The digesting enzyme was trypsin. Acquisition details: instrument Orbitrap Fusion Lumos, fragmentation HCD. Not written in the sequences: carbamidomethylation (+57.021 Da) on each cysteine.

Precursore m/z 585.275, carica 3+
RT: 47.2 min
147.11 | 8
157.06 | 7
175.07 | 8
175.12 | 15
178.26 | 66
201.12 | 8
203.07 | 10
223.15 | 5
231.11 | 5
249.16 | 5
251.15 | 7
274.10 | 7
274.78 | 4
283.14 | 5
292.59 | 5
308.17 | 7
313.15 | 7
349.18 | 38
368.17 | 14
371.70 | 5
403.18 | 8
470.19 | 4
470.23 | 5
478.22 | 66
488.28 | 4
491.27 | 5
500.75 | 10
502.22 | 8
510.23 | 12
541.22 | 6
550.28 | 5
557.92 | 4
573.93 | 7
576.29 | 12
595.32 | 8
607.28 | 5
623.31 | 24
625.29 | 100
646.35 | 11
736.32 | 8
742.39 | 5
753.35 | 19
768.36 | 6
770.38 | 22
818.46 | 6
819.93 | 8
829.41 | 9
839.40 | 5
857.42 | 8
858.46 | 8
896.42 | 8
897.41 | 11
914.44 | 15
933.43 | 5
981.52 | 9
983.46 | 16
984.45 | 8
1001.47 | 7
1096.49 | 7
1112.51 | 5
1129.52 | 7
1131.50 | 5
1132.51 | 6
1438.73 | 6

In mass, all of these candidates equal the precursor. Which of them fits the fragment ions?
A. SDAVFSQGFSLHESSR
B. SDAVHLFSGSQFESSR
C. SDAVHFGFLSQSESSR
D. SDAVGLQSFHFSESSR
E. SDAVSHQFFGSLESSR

Answer: B (SDAVHLFSGSQFESSR).

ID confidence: very high, 99%
Matched peaks:
- y1 +R, 175.12
- y3 +SS, 349.18
- y4 +E, 478.22
- y5 +F, 625.29
- y5^2, 313.15
- y6 +Q, 753.35
- y8 +GS, 897.41
- y9 +S, 984.45
- y10 +F, 1131.50
- b2 +SD, 203.07
- b3 +A, 274.10
- b5 +VH, 510.23
- b6 +L, 623.31
- b7 +F, 770.38
- b8 +S, 857.42
- b9 +G, 914.44
- b10 +S, 1001.47
- b11 +Q, 1129.52
- y5-18, 607.28
- y6-17, 736.32
- y6-18^2, 368.17
- b8-18, 839.40
- b9-18, 896.42
- b10-18, 983.46
- b11-17, 1112.51
- a2, 175.07
- a6, 595.32
- int HL-28, 223.15
- int HL, 251.15
- int AVH, 308.17
- y10 M+1, 1132.51